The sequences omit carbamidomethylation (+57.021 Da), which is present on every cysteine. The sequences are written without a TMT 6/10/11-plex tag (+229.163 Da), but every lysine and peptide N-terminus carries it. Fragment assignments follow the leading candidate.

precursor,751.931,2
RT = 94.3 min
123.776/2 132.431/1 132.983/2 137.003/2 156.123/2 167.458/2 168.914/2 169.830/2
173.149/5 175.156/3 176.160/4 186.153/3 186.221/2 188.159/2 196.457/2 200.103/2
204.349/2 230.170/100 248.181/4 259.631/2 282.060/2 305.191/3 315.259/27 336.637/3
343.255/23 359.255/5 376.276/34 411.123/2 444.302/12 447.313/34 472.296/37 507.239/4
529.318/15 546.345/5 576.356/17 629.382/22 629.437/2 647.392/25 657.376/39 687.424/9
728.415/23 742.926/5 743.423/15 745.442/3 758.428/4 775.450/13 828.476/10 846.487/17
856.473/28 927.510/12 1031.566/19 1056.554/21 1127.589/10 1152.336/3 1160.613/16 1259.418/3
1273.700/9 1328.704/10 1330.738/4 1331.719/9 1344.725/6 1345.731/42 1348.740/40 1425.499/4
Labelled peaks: 376.28 y1 | 447.31 y2 | 576.36 y3 | 647.39 y4 | 775.45 y5 | 846.49 y6 | 1031.57 y8 | 1160.61 y9 | 343.26 b1 | 472.30 b2 | 529.32 b3 | 657.38 b4 | 728.42 b5 | 856.47 b6 | 927.51 b7 | 1056.55 b8 | 1127.59 b9 | 629.38 y4-18 | 758.43 y5-17 | 828.48 y6-18 | 315.26 a1 | 444.30 a2 | 742.93 parent-18^2 | 743.42 parent-17^2 | 200.10 internal QA | 230.17 intact tag
Likeliest peptide: LEGQAQAEAK
Est. probability: 99%
Monoisotopic mass: 1501.8506 Da | Share of listed intensity explained: 73% | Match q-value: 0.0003 | From protein: Pescadillo homolog (PES1, O00541) | Taxon: Homo sapiens | Observed mass: 1501.847 Da

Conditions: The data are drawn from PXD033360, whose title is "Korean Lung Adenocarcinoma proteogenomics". Sample: Homo sapiens. Conditions of this sample: material: lung tissue; clinical group: never-smoker lung adenocarcinoma without EGFR or ALK alteration; extract: tryptic peptides, high-pH reversed-phase fraction, global proteome; fraction: 5. Proteolysis was carried out with trypsin. The peptide ions were fragmented by HCD; the mass spectrometer was Q Exactive.